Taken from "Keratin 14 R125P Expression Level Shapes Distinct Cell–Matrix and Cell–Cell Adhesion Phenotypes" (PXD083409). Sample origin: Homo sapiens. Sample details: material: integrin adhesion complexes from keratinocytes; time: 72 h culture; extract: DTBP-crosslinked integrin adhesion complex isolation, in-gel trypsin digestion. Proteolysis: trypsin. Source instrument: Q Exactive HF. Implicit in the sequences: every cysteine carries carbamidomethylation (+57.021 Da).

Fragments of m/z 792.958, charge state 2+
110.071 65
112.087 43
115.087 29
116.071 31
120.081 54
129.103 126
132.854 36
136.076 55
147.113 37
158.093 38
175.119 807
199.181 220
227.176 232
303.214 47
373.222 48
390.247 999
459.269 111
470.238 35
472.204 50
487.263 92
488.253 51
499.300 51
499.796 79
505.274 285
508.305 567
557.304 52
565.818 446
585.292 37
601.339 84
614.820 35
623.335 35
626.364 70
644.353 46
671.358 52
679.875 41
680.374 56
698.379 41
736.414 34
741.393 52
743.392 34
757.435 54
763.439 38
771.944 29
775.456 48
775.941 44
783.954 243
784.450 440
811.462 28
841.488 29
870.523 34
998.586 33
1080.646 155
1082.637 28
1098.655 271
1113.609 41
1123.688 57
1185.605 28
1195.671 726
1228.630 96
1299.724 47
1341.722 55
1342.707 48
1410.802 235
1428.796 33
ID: LLIDDQLLRN[+0.9840]SKR (prob. 99%)
Calculated mass: 1583.8995 Da
Protein's organism: Homo sapiens
Observed mass: 1583.901 Da
Order not fixed by the main ion series: L8-R9
Marked peaks: 175.119: y1, 303.214: y2, 390.247: y3, 505.274: y4, 508.305: y8++, 565.818: y9++, 623.335: y10++, 679.875: y11++, 736.414: y12++, 227.176: b2, 698.379: b6, 811.462: b7, 1080.646: b9, 1195.671: b10, 1410.802: b12, 158.093: y1-NH3, 373.222: y3-NH3, 487.263: y4-H2O, 488.253: y4-NH3, 644.353: y5-NH3, 757.435: y6-NH3, 870.523: y7-NH3, 499.300: y8-H2O++, 499.796: y8-NH3++, 1113.609: y9-NH3, 557.304: y9-NH3++, 1228.630: y10-NH3, 614.820: y10-NH3++, 1341.722: y11-NH3, 671.358: y11-NH3++, 199.181: a2, 783.954: parent-H2O++, 784.450: parent-NH3++, 472.204: internal IDDQ, 112.087: imm R-NH3, 680.374: y11++ isotope